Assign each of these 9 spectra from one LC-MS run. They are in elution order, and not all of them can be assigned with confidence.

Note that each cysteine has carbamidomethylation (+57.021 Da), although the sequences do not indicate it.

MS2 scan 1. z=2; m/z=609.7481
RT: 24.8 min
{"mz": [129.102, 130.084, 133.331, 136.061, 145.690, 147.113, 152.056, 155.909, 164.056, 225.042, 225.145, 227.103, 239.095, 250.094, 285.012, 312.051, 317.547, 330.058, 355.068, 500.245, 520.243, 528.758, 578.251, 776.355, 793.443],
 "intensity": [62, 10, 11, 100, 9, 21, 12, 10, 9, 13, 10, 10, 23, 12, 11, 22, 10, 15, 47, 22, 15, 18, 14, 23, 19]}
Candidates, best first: {"KM[Oxidation]S[Phospho]PTGNEMK": 0.85}
PTMs: oxidation on M2 and phosphorylation on S3
Calculated monoisotopic mass: 1217.4822 Da
Bond coverage: 3 of 9
Order not fixed by the main ion series: K1-S3, P4-T5, G6-M9
Peak assignments:
* 147.11 = y1
* 578.25 = y5
* 776.36 = y7
* 129.10 = y1-H2O
* 130.08 = y1-NH3

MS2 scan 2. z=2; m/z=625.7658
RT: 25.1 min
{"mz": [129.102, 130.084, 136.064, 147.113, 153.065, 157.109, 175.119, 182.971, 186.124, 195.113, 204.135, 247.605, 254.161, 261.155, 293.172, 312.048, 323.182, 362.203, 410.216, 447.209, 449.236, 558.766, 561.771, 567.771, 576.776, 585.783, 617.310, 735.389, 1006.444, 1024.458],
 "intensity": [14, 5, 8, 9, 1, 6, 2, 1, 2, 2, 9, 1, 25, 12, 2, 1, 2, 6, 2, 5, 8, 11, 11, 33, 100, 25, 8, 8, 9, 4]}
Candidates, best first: {"RPS[Phospho]SMYSTGGK": 0.65, "RPSS[Phospho]MYSTGGK": 0.30}
Same sequence; the site is what is uncertain.
Peak assignments for the leading candidate:
* 147.11 = y1
* 204.14 = y2
* 261.16 = y3
* 362.20 = y4
* 449.24 = y5
* 254.16 = b2
* 129.10 = y1-H2O
* 130.08 = y1-NH3
* 186.12 = y2-H2O
* 323.18 = b3-H3PO4
* 410.22 = b4-H3PO4
* 1006.44 = b10-H3PO4
* 576.78 = parent-H3PO4++

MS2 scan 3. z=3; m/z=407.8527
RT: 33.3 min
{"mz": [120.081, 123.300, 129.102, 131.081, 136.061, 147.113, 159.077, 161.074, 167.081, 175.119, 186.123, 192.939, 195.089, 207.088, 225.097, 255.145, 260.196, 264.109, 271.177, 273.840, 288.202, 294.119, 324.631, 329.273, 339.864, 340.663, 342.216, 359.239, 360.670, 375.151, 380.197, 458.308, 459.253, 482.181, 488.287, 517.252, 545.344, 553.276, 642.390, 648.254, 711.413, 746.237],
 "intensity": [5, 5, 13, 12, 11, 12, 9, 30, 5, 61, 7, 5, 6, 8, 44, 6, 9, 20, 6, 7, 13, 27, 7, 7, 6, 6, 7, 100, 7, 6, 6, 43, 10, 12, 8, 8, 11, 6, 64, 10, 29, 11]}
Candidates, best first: {"GMSHS[Phospho]PSVALR": 0.85, "GMS[Phospho]HSPSVALR": 0.10}
Same sequence; the site is what is uncertain.
PTMs: phosphorylation on S5
Calculated monoisotopic mass: 1220.5373 Da
Bond coverage: 8 of 10
Order not fixed by the main ion series: G1-M2, S3-H4
Peak assignments for the leading candidate:
* 175.12 = y1
* 288.20 = y2
* 359.24 = y3
* 458.31 = y4
* 545.34 = y5
* 642.39 = y6
* 517.25 = y9++
* 207.09 = b4++
* 271.18 = y2-NH3
* 342.22 = y3-NH3
* 711.41 = y7-H3PO4
* 482.18 = b5-H3PO4
* 746.24 = b7-H2O
* 161.07 = a2
* 225.10 = int(SH)

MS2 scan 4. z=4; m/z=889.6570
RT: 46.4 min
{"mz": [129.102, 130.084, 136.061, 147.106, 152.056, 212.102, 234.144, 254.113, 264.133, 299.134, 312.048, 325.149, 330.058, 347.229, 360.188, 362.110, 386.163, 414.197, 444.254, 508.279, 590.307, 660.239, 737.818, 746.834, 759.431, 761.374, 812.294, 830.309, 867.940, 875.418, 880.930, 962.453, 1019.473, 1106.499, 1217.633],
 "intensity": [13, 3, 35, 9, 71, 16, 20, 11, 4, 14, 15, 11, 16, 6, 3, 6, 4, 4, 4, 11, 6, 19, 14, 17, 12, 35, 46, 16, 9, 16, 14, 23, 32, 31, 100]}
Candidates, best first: {"KPYVSLAQQMAPPS[Phospho]PSNSTPNSSSGSNGNDQLSK": 0.40, "KPYVSLAQQMAPPSPSNST[Phospho]PNSSSGSNGNDQLSK": 0.25, "KPYVSLAQQMAPPSPSNS[Phospho]TPNSSSGSNGNDQLSK": 0.10, "KPYVSLAQQMAPPSPS[Phospho]NSTPNSSSGSNGNDQLSK": 0.10}
Same sequence; the site is what is uncertain.
Peak assignments for the leading candidate:
* 234.14 = y2
* 347.23 = y3
* 590.31 = y5
* 761.37 = y7
* 875.42 = y8
* 962.45 = y9
* 1019.47 = y10
* 1106.50 = y11
* 759.43 = b7
* 444.25 = b8++
* 508.28 = b9++
* 1217.63 = b11
* 129.10 = y1-H2O
* 130.08 = y1-NH3
* 737.82 = y15-NH3++
* 212.10 = int(PN)
* 299.13 = int(PSN)
* 360.19 = int(PYV)
* 362.11 = int(PPS[Phospho])
* 386.16 = int(PSNS)
* 660.24 = int(PPS[Phospho]PSN)

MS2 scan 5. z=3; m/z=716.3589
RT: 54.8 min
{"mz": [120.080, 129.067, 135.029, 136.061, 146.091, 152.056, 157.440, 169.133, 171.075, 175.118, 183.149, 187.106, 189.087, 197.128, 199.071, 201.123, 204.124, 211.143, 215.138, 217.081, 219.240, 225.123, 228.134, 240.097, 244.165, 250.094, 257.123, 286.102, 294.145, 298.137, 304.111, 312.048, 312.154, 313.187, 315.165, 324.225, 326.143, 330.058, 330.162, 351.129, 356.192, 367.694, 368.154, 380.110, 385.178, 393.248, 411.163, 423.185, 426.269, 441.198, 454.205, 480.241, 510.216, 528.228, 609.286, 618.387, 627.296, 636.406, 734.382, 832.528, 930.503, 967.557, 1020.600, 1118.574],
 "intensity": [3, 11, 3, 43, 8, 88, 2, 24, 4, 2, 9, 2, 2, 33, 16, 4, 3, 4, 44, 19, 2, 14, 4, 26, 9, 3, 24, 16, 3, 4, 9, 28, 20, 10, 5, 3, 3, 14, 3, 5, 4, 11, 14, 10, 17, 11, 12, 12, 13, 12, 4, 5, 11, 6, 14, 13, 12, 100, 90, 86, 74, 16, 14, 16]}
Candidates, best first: {"ELSESVQQQSTPVPLIS[Phospho]PK": 0.90}
PTMs: phosphorylation on S17
Calculated monoisotopic mass: 2146.0559 Da
Bond coverage: 6 of 18
Order not fixed by the main ion series: E1-S3, E4-Q9, S10-T11, P12-V13, P14-I16, P18-K19
Peak assignments:
* 244.17 = y2
* 411.16 = y3
* 734.38 = y6
* 367.69 = y6++
* 930.50 = y8
* 1118.57 = y10
* 330.16 = b3
* 313.19 = y3-H3PO4
* 426.27 = y4-H3PO4
* 636.41 = y6-H3PO4
* 832.53 = y8-H3PO4
* 1020.60 = y10-H3PO4
* 225.12 = b2-H2O
* 312.15 = b3-H2O
* 441.20 = b4-H2O
* 528.23 = b5-H2O
* 627.30 = b6-H2O
* 215.14 = a2
* 169.13 = int(PV-CO)
* 171.08 = int(ST-H2O)
* 183.15 = int(PL-CO)
* 187.11 = int(SV)
* 189.09 = int(ST)
* 197.13 = int(PV)
* 199.07 = int(SE-H2O)
* 201.12 = int(LS)
* 211.14 = int(PL)
* 217.08 = int(SE)
* 228.13 = int(VQ)
* 257.12 = int(QQ)
* 286.10 = int(SES-H2O)
* 304.11 = int(SES)
* 315.17 = int(SVQ)
* 324.23 = int(PLI)
* 356.19 = int(VQQ)
* 385.18 = int(QQQ)

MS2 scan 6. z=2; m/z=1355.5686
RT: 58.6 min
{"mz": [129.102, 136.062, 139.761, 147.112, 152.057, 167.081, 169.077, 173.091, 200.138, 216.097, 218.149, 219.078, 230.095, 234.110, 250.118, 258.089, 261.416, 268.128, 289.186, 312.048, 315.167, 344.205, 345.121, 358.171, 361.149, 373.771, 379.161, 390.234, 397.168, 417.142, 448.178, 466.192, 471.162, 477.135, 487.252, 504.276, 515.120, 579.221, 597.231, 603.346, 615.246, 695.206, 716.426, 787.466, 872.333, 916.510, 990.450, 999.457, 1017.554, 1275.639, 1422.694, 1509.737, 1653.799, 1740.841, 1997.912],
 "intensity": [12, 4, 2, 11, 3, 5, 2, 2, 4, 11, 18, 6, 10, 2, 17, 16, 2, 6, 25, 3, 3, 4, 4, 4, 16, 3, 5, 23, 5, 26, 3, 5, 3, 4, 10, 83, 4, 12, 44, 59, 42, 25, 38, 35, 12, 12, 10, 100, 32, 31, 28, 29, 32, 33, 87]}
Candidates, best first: {"MSES[Phospho]PTPCSGSSFEETEALVNTAAK": 0.95}
PTMs: phosphorylation on S4
Calculated monoisotopic mass: 2709.1187 Da
Bond coverage: 18 of 24
Order not fixed by the main ion series: M1-S2, E3-S4, P5-T6, P7-C8, G10-S11
Peak assignments:
* 147.11 = y1
* 218.15 = y2
* 289.19 = y3
* 390.23 = y4
* 504.28 = y5
* 603.35 = y6
* 716.43 = y7
* 787.47 = y8
* 916.51 = y9
* 1017.55 = y10
* 1275.64 = y12
* 1422.69 = y13
* 1509.74 = y14
* 1653.80 = y16
* 1740.84 = y17
* 1997.91 = y19
* 999.46 = y19++
* 219.08 = b2
* 515.12 = b4
* 129.10 = y1-H2O
* 200.14 = y2-H2O
* 487.25 = y5-NH3
* 990.45 = y19-H2O++
* 417.14 = b4-H3PO4
* 615.25 = b6-H3PO4
* 695.21 = b6-H2O
* 872.33 = b8-H3PO4
* 173.09 = int(TA)
* 216.10 = int(NT)
* 230.10 = int(PC-CO)
* 258.09 = int(PC)
* 315.17 = int(VNT)
* 345.12 = int(PCS)
* 358.17 = int(NTAA)
* 379.16 = int(GSSF)

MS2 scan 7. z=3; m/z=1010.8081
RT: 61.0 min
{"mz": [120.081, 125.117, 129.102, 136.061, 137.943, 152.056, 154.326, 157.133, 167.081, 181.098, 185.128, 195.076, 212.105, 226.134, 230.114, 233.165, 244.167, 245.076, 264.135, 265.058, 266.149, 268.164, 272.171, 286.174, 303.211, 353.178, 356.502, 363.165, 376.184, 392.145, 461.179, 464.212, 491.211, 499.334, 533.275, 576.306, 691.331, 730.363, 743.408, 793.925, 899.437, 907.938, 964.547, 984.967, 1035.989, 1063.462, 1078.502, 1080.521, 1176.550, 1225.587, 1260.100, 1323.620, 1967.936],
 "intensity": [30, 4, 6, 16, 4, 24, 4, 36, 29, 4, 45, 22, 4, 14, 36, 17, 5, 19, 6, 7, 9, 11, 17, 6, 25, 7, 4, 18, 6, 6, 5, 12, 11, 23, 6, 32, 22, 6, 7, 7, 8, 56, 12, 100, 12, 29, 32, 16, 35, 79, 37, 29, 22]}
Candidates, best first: {"ALTQPS[Phospho]PVSTPSSVQFFLQEDDSADRK": 0.60, "ALTQPSPVST[Phospho]PSSVQFFLQEDDSADRK": 0.15, "ALTQPSPVS[Phospho]TPSSVQFFLQEDDSADRK": 0.10}
Same sequence; the site is what is uncertain.
Peak assignments for the leading candidate:
* 303.21 = y2
* 576.31 = y5
* 691.33 = y6
* 1063.46 = y9
* 1176.55 = y10
* 1323.62 = y11
* 984.97 = y17++
* 185.13 = b2
* 286.17 = b3
* 1967.94 = b18
* 129.10 = y1-H2O
* 1260.10 = y23-H3PO4++
* 268.16 = b3-H2O
* 157.13 = a2
* 230.11 = int(TQ)
* 245.08 = int(ED)
* 265.06 = int(PS[Phospho])
* 461.18 = int(PS[Phospho]PV)
* 120.08 = imm(F)

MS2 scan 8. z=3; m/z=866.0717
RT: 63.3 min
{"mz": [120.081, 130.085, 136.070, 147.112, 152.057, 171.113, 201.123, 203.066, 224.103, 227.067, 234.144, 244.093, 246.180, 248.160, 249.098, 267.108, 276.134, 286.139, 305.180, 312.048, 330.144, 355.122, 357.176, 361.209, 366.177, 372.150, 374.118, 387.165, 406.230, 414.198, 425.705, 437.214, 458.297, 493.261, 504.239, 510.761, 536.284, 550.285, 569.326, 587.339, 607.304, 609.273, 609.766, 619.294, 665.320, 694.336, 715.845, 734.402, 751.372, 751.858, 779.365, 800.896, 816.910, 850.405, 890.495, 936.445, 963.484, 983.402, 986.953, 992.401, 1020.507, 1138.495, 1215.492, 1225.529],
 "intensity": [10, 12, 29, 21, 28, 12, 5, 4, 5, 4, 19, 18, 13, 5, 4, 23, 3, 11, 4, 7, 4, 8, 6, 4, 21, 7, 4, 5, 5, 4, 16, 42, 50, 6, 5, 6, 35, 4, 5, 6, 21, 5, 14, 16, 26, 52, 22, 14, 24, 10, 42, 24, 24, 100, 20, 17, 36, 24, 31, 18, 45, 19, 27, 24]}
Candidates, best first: {"RISACLS[Phospho]DYSLASDSGVFEPLTK": 0.50, "RIS[Phospho]ACLSDYSLASDSGVFEPLTK": 0.25, "RISACLSDY[Phospho]SLASDSGVFEPLTK": 0.10}
Same sequence; the site is what is uncertain.
Peak assignments for the leading candidate:
* 147.11 = y1
* 248.16 = y2
* 458.30 = y4
* 587.34 = y5
* 734.40 = y6
* 890.50 = y8
* 983.40 = b8
* 130.09 = y1-NH3
* 569.33 = y5-H2O
* 286.14 = b5-NH3++
* 1215.49 = b10-H2O
* 120.08 = imm(F)

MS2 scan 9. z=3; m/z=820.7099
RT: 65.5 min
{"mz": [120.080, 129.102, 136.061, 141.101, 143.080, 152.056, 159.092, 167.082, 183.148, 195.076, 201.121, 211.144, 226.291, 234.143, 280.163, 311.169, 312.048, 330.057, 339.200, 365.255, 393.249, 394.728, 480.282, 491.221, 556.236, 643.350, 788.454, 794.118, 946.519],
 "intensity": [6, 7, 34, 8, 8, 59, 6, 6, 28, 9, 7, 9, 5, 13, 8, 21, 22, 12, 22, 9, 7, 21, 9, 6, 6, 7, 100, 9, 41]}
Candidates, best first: {"IS[Phospho]PLSSPCSS[Phospho]PLQGTPASSLVSK": 0.20, "ISPLSS[Phospho]PCSS[Phospho]PLQGTPASSLVSK": 0.20, "IS[Phospho]PLSS[Phospho]PCSSPLQGTPASSLVSK": 0.20, "ISPLSSPCS[Phospho]S[Phospho]PLQGTPASSLVSK": 0.05}
Same sequence; the site is what is uncertain.
Peak assignments for the leading candidate:
* 234.14 = y2
* 788.45 = y8
* 394.73 = y8++
* 946.52 = y10
* 491.22 = b4
* 129.10 = y1-H2O
* 280.16 = b3-H3PO4
* 393.25 = b4-H3PO4
* 480.28 = b5-H3PO4
* 183.15 = int(PL-CO)
* 201.12 = int(LS)
* 211.14 = int(PL)
* 339.20 = int(PLQ)

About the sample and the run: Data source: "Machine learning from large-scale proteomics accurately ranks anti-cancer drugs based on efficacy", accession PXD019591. The origin of the sample is Homo sapiens. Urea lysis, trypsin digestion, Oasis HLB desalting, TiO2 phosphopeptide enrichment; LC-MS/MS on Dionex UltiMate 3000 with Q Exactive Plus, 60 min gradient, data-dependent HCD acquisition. Enzyme used for proteolysis: trypsin. The data come from Q Exactive Plus.